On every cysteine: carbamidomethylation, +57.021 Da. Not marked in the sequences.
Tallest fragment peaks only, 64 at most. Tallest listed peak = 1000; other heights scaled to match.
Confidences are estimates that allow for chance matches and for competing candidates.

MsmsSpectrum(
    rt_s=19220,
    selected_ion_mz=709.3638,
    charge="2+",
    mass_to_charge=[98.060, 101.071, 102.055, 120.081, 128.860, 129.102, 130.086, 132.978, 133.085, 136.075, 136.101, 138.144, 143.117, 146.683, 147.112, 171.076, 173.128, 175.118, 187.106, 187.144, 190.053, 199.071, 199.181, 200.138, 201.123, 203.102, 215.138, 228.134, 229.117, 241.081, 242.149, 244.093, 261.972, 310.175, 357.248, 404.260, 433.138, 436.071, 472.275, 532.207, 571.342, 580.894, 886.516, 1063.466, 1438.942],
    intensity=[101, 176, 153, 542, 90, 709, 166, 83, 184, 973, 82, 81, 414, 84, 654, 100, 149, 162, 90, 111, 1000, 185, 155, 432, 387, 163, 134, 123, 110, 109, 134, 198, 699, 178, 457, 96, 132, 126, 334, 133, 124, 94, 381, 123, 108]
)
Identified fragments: 101.071 (imm Q) | 129.102 (y1-H2O) | 130.086 (y1-NH3) | 147.112 (y1) | 190.053 (b1) | 241.081 (b2-CH4SO) | 357.248 (y3) | 433.138 (b3) | 472.275 (y4) | 532.207 (b4) | 571.342 (y5) | 886.516 (y8)
Ranking:
- [Acetyl]-M[Oxidation]DQVTTLVDPLK: 99%
PTMs: acetylation on the N-terminus and oxidation on M1 | Elemental formula: C61H104N14O22S | Monoisotopic mass: 1416.7170 Da | Precursor mass error: -2.8 ppm | Bond coverage: 7 of 11

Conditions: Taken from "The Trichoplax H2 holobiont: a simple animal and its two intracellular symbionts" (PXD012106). Species of origin: Trichoplax sp. H2. Sample conditions: material: whole animals. Proteolysis: trypsin. Acquisition details: instrument Q Exactive, fragmentation HCD.